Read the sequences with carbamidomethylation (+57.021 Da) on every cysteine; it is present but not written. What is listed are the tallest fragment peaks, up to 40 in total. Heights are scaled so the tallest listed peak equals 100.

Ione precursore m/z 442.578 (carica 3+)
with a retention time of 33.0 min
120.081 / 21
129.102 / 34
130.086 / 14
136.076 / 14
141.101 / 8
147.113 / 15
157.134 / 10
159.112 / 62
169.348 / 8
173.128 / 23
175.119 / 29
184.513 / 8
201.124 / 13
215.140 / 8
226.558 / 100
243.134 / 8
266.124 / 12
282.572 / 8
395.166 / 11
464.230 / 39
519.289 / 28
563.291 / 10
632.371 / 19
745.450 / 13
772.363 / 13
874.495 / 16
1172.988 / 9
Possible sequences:
* SVAGHEILSGSLR, 0.90
PTMs: none
Chemical formula: C56H96N18O19
Source protein: Cytochrome P450 (FOMPIDRAFT_1054643, S8F7S9)
Location: 103-115
Precursor neutral mass: 1324.712 Da
Explained peaks: 175.12: y1 +R; 519.29: y5; 632.37: y6 +L; 745.45: y7 +I; 874.50: y8 +E; 159.11: a2; 266.12: internal AGH; 395.17: internal AGHE

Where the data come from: The sample was obtained from Fomitopsis pinicola. The peptides come from proteins digested with trypsin. Instrument for these spectra: Orbitrap Exploris 480.